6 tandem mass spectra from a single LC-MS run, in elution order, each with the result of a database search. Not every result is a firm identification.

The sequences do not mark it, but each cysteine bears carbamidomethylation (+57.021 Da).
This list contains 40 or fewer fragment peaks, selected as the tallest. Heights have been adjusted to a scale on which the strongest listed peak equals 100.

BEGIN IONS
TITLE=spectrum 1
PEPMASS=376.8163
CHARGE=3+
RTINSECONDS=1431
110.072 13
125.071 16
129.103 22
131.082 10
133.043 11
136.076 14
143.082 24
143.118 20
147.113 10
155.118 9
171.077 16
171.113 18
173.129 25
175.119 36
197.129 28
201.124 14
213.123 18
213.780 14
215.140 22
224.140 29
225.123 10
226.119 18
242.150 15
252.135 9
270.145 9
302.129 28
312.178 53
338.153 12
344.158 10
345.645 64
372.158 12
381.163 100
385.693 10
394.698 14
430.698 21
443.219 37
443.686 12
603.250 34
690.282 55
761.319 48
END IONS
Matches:
1) S[+79.9663]TVASCMHR (0.75)
2) ST[+79.9663]VASCMHR (0.20)
Same sequence; the site is what is uncertain.
Fragment assignments (first sequence): immonium H (110.072), immonium C(cam) (133.043), VA-CO internal (143.118), b2-H3PO4 (171.077), VA internal (171.113), TV-CO internal (173.129), y1 (175.119), TV internal (201.124), b3-H3PO4 (270.145), y4^2 (302.129), y2 (312.178), precursor-H3PO4^3 (344.158), y5^2 (345.645), y6-H2O^2 (372.158), y6^2 (381.163), y7^2 (430.698), y3 (443.219), y4 (603.250), y5 (690.282), y6 (761.319)

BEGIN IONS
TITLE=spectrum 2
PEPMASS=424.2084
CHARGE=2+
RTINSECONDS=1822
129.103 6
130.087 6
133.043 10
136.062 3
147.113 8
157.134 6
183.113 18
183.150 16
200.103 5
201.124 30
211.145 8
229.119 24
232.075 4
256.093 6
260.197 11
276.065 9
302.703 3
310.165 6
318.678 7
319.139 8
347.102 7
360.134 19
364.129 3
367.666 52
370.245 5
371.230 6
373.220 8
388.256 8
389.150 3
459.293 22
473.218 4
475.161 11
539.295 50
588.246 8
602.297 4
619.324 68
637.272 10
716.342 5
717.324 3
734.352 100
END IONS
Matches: no confident match

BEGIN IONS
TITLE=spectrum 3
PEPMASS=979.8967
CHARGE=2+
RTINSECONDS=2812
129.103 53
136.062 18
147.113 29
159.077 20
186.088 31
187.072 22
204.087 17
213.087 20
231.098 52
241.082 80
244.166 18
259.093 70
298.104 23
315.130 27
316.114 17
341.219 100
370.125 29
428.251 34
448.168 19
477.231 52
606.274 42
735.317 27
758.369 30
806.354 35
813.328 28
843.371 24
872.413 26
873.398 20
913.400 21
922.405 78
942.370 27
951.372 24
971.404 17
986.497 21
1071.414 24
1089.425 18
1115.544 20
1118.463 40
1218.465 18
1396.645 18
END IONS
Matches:
1) SASSDTS[+79.9663]EELNSQDSPPK (0.55)
2) SASSDT[+79.9663]SEELNSQDSPPK (0.30)
Same sequence; the site is what is uncertain.
Fragment assignments (first sequence): y1-H2O (129.103), y1 (147.113), b2 (159.077), y2 (244.166), b4-H2O (315.130), y3 (341.219), y4 (428.251), b5 (448.168), y7 (758.369), y8 (872.413)

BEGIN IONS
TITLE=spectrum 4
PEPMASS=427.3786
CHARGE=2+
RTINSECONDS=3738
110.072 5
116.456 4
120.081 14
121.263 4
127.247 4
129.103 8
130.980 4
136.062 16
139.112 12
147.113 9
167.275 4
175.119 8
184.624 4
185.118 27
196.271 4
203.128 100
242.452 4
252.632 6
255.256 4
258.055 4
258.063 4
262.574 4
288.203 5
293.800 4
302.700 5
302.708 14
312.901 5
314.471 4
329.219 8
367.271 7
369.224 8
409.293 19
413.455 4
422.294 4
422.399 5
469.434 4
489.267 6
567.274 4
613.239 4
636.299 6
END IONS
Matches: unidentified

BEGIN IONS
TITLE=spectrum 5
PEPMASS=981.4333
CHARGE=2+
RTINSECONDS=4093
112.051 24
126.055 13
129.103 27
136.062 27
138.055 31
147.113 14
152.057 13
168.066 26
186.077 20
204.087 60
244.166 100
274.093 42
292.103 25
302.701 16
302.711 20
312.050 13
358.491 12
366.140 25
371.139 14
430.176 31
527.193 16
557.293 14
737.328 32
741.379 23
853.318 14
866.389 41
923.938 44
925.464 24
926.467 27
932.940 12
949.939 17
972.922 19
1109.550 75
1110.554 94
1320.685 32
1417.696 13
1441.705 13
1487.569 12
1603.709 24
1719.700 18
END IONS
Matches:
1) M[+15.9949]GPSSS[+79.9663]PIPSPSPSPTDPK (0.70)
2) M[+15.9949]GPSS[+79.9663]SPIPSPSPSPTDPK (0.10)
3) M[+15.9949]GPS[+79.9663]SSPIPSPSPSPTDPK (0.10)
Same sequence; the site is what is uncertain.
Fragment assignments (first sequence): y1-H2O (129.103), y1 (147.113), y2 (244.166), b4-H2O (371.139), y5 (557.293), y7 (741.379), b8 (853.318), y9 (925.464), y9 iso1 (926.467), precursor-NH3^2 (972.922), y11 (1109.550), y11 iso1 (1110.554)

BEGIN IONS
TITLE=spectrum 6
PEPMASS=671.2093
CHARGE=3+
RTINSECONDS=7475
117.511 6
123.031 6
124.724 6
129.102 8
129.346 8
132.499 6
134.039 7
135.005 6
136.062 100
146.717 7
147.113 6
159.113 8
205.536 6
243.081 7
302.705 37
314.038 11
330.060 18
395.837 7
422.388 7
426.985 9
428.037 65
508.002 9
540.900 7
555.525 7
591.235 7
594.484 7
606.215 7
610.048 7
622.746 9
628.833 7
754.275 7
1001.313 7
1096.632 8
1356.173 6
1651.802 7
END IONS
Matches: no confident match

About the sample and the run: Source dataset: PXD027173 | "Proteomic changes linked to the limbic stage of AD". This sample is of Homo sapiens origin. Experimental condition: material: brain tissue, hippocampal formation; clinical group: Alzheimer's disease (Braak stage III-IV); extract: Fe(III)-IMAC phosphopeptide enrichment. The digesting enzyme was trypsin. How were the spectra acquired? On Q Exactive HF, using HCD.